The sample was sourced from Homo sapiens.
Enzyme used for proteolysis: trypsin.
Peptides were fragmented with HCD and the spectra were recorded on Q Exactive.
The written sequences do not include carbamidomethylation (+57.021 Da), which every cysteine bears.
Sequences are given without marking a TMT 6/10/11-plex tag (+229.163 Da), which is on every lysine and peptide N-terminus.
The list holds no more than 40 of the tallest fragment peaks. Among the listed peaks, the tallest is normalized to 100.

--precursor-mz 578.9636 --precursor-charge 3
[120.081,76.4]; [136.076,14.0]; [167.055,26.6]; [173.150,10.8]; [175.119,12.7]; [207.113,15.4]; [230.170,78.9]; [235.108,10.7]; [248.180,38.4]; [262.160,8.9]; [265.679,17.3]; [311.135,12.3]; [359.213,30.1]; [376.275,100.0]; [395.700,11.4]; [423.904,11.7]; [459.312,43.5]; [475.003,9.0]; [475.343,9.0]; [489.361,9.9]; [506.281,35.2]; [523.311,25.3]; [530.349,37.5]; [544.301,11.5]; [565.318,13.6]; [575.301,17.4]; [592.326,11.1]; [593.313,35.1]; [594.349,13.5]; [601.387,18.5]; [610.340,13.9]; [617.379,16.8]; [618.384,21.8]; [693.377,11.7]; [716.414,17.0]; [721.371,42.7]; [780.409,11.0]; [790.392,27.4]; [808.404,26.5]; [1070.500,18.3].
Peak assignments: y(1) at 376.275, y(2) at 523.311, y(2)^2+ at 262.160, y(3) at 594.349, y(5) at 780.409, b(1) at 359.213, b(2) at 506.281, b(3) at 593.313, b(4) at 721.371, b(5) at 808.404, b(7) at 1070.500, y(2)-CH4SO at 459.312, y(3)-CH4SO at 530.349, y(4)-CH4SO at 601.387, y(5)-CH4SO at 716.414, b(3)-H2O at 575.301, b(5)-H2O at 790.392, a(3) at 565.318, a(4) at 693.377, int(FS-CO) at 207.113, int(FS) at 235.108, F immonium at 120.081, tag ion at 230.170
Top hit: EFSQSFDAAM[Oxidation]K
Match confidence: 0.99
Modifications: oxidation on M10; Formula: C71[13C]8H121N15[15N]2O24S; Theoretical neutral mass: 1733.8700 Da; Precursor error: -0.6 ppm; Explained intensity: 73%; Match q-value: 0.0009; From protein: Ubiquitin carboxyl-terminal hydrolase isozyme L5 (UCHL5, Q9Y5K5); Measured neutral mass: 1733.869 Da; Stretches of unproven order: none